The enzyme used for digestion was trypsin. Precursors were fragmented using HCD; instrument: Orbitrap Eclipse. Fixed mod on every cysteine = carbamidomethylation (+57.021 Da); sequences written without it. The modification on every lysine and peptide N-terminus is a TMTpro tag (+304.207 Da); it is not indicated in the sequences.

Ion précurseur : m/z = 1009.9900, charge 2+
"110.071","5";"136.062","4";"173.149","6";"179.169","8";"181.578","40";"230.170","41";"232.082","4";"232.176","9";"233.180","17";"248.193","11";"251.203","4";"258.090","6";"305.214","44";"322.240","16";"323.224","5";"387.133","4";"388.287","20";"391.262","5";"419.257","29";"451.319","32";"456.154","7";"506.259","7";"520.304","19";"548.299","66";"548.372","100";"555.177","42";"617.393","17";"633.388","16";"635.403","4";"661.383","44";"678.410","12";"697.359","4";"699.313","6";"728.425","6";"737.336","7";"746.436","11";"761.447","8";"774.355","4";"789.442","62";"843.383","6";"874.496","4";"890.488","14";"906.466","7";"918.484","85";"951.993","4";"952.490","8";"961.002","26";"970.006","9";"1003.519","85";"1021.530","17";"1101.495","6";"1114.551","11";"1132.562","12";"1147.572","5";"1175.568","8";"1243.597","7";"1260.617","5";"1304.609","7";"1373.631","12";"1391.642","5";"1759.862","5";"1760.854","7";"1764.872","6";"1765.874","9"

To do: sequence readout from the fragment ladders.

Converting the precursor at m/z 1009.9900 (2+) to neutral mass gives 2017.965 Da.

y ladder, starting at 19.018 for water plus a proton, read from the C-terminus:
y1 451.319: +432.301 = K(+304.21)
y2 548.372: +97.053 = P
y 1101.495: +553.123 = a gap, left open
Beyond the last y ion, up to the whole peptide (MH+): 917.48 = a gap, left open

Starting from a proton (1.007), the b series reads from the N-terminus:
b1 419.257: +418.250 = N with the terminal +304.21
b2 548.299: +129.042 = E
b3 661.383: +113.084 = L/I
b4 789.442: +128.059 = Q
b5 918.484: +129.042 = E
b7 1175.568: +257.084 = maybe C(+57.02) + P, or E + Q; order not shown
b8 1304.609: +129.041 = E
MH+ minus water minus the last b ion: 696.35 = a gap, left open

Given the precursor mass, the b ion at 1304.609 and the y ion at 548.372 break bonds that are 167.00 apart: S(+79.97)

Result: NELQE[257.084 Da]ES[Phospho]PK, incomplete where a mass is shown. Mass does not tell L from I, so L stands for either.

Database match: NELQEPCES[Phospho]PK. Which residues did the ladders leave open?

Gap 257.084 -> PC[Carbamidomethyl] (257.083)
Whole peptide: calculated 2017.968 Da, measured 2017.965.

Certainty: secure
Peak annotations: 548.37 = y2 | 1003.52 = y6-H3PO4 | 918.48 = b5 | 548.30 = b2 | 789.44 = b4 | 305.21 = whole tag | 661.38 = b3 | 451.32 = y1 | 419.26 = b1 | 961.00 = precursor-H3PO4 2+ | 520.30 = a2 | 617.39 = y3-H3PO4 | 633.39 = a3 | 890.49 = a5 | 1373.63 = b9-H3PO4 | 1132.56 = y7-H3PO4 | 746.44 = y4-H3PO4 | 761.45 = a4 | 1175.57 = b7 | 1304.61 = b8 | 906.47 = y5-H3PO4 | 258.09 = int PC | 1101.50 = y6 | 1147.57 = a7 | 391.26 = a1 | 1260.62 = y8-H3PO4 | 387.13 = int EPC | 697.36 = y3-H2O